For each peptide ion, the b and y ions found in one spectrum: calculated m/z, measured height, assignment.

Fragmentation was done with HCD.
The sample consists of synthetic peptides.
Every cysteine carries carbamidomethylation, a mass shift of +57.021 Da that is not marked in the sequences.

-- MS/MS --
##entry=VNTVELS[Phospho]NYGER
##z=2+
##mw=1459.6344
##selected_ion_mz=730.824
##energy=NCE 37
m/z Intensity ion
175.119 100 y1
214.119 82 b2
304.162 8 y2
315.166 50 b3
361.183 24 y3
524.246 17 y4
638.289 25 y5
805.288 8 y6

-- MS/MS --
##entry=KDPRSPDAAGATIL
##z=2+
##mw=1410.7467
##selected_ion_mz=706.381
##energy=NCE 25
m/z Intensity ion
244.129 56 b2
245.186 12 y2
346.234 3 y3
469.738 2 b9^2+
497.283 2 b4
498.249 3 b10^2+
533.767 24 b11^2+
545.329 1 y6
584.291 95 b12^2+
616.366 3 y7
640.833 100 b13^2+
796.395 5 b7
867.432 4 b8
938.469 6 b9
995.490 3 b10
1066.528 8 b11
1167.575 5 b12
1168.632 50 y12
1283.659 3 y13

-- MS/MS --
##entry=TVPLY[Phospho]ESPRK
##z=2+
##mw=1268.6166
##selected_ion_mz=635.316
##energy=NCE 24
m/z Intensity ion
201.123 4 b2
535.258 100 y8^2+
859.371 1 y6
1069.508 11 y8

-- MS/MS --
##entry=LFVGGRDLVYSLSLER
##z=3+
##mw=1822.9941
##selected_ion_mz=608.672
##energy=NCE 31
m/z Intensity ion
175.119 7 y1
261.160 22 b2
304.162 2 y2
360.228 1 b3
417.250 3 b4
504.278 18 y4
617.362 10 y5
704.394 21 y6
732.894 41 y13^2+
745.399 3 b7
782.428 100 y14^2+
855.962 20 y15^2+
858.483 7 b8
867.457 18 y7
957.552 10 b9
966.525 2 y8
1120.615 1 b10
1207.647 1 b11

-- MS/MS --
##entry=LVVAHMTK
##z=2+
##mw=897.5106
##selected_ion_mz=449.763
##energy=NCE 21
m/z Intensity ion
147.113 2 y1
213.160 46 b2
248.160 2 y2
312.228 5 b3
343.686 24 y6^2+
379.201 3 y3
383.265 1 b4
393.221 11 y7^2+
516.260 7 y4
520.324 2 b5
587.297 21 y5
651.365 2 b6
686.365 100 y6
752.412 2 b7
785.434 8 y7

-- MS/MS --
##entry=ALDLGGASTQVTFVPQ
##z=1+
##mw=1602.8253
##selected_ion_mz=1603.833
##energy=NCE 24
m/z Intensity ion
598.320 1 b7
685.352 1 b8
786.399 1 b9
914.458 5 b10
1013.526 17 b11
1114.574 8 b12
1261.642 19 b13
1360.711 100 b14

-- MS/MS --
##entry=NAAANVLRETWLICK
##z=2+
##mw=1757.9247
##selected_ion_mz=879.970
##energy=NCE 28
m/z Intensity ion
147.113 9 y1
257.124 9 b3
307.143 100 y2
420.228 36 y3
533.312 18 y4
613.817 9 b11^2+
670.359 18 b12^2+
787.430 9 y13^2+
1040.548 18 b10
1226.628 27 b11
1339.712 45 b12
1452.796 82 b13

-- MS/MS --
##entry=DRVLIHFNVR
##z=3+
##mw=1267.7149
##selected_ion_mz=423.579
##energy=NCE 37
m/z Intensity ion
175.119 39 y1
272.135 20 b2
274.187 10 y2
336.682 26 y5^2+
367.719 8 b6^2+
371.204 40 b3
388.230 36 y3
393.224 1 y6^2+
441.253 2 b7^2+
449.767 1 y7^2+
484.288 66 b4
535.299 100 y4
597.372 55 b5
672.358 23 y5
734.431 4 b6
785.442 3 y6

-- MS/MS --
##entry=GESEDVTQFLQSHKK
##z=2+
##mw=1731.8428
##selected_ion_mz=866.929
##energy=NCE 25
m/z Intensity ion
147.113 18 y1
275.208 28 y2
499.299 49 y4
518.173 25 b5
608.346 24 y10^2+
617.241 33 b6
627.357 26 y5
665.859 31 y11^2+
740.441 26 y6
773.897 81 y13^2+
793.876 14 b14^2+
887.510 32 y7
1015.568 29 y8
1106.500 11 b10
1116.616 100 y9
1215.684 22 y10
1330.711 12 y11
1458.650 12 b13
1586.745 13 b14

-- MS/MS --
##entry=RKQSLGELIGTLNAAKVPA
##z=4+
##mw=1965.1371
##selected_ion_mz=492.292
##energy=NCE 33
m/z Intensity ion
187.108 100 y2
278.676 4 y6^2+
285.203 2 b2
286.176 12 y3
307.193 2 b5^2+
335.698 6 y7^2+
392.240 2 y8^2+
395.231 4 b11^3+
400.225 20 b7^2+
414.271 15 y4
442.764 44 y9^2+
456.767 78 b8^2+
471.274 11 y10^2+
500.294 5 b4
513.309 33 b9^2+
527.816 8 y11^2+
541.819 21 b10^2+
556.345 15 y6
592.343 33 b11^2+
613.378 9 b5
626.370 6 b18^3+
648.880 7 y13^2+
670.388 22 y7
705.907 8 b13^2+
741.425 5 b14^2+
776.944 8 b15^2+
777.448 3 y16^2+
799.442 21 b7
884.520 6 y9
912.526 25 b8
1025.610 11 b9
1082.632 4 b10
1183.679 3 b11

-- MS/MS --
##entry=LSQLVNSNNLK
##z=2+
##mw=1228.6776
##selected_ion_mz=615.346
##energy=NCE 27
m/z Intensity ion
147.113 9 y1
201.123 15 b2
260.197 5 y2
329.182 60 b3
374.240 5 y3
394.717 4 y7^2+
442.266 31 b4
451.259 1 y8^2+
488.283 9 y4
515.288 21 y9^2+
541.334 11 b5
558.804 10 y10^2+
575.315 26 y5
655.377 2 b6
689.358 100 y6
788.426 95 y7
901.510 59 y8
970.495 1 b9
1029.569 11 y9
1083.579 1 b10
1116.601 9 y10

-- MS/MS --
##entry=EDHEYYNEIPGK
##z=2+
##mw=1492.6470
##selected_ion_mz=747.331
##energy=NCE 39
m/z Intensity ion
147.113 21 y1
204.134 57 y2
301.187 100 y3
382.136 32 b3
414.271 3 y4
511.178 31 b4
674.242 16 b5
837.305 8 b6
951.348 6 b7
1080.391 5 b8